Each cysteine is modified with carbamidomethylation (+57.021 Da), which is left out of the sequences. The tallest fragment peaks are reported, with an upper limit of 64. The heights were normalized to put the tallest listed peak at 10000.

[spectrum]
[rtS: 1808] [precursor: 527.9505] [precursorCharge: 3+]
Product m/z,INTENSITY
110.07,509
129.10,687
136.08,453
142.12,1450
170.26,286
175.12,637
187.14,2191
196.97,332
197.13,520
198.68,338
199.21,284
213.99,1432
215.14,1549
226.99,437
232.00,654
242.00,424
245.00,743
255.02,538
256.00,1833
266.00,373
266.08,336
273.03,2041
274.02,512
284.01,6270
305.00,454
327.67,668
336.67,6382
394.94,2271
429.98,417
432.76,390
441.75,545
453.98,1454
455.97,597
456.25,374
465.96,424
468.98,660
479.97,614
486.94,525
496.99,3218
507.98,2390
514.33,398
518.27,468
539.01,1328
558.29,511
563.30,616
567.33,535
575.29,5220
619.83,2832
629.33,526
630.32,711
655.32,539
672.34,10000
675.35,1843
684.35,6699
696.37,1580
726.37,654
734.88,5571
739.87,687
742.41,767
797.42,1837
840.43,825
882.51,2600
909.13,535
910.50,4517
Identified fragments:
  175.12 y1
  187.14 a2
  197.13 b2-H2O
  215.14 b2
  327.67 y6-H2O++
  336.67 y6++
  563.30 y10++
  575.29 y5
  619.83 y11++
  672.34 y6
  675.35 y12-H2O++
  684.35 y12++
  734.88 y13++
  742.41 b6
  840.43 y8
  882.51 a8
  910.50 b8
Interpretation: LTELREPAPGTNQR (99%)
Modified residues: none | Cleavages seen: 8 of 13 | Species: Homo sapiens | Order not fixed by the main ion series: R5-E6, P7-A8, G10-Q13

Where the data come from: Sample species: Homo sapiens. Fragmentation by HCD.